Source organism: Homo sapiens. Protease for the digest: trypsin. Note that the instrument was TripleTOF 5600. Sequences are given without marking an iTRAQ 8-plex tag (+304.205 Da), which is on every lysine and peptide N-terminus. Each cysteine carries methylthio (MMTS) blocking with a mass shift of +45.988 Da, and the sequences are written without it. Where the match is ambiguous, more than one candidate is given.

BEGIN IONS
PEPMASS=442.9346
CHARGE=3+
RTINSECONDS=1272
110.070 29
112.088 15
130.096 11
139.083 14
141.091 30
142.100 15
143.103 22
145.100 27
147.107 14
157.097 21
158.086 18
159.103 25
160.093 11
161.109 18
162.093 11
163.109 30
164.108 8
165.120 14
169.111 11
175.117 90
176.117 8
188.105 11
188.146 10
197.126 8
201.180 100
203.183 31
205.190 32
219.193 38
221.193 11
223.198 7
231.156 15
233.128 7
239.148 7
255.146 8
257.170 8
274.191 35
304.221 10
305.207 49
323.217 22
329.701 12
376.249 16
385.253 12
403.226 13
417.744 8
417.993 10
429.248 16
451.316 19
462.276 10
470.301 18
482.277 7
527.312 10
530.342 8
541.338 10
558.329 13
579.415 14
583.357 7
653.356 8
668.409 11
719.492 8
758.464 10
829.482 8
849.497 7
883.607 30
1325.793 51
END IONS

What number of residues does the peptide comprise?
The peptide is 9 residues long.

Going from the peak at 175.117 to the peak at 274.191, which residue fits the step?
Spacing 99.074 -> valine (V), residue mass 99.068.

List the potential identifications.
  RNPNAPVVR (fairly high, 95%)

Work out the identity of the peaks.
175.117 y1 | 274.191 y2 | 470.301 y4 | 429.248 b5(2+) | 112.088 immonium R-NH3 | 231.156 b1(2+) | 558.329 b2-NH3 | 541.338 y5 | 527.312 b7(2+)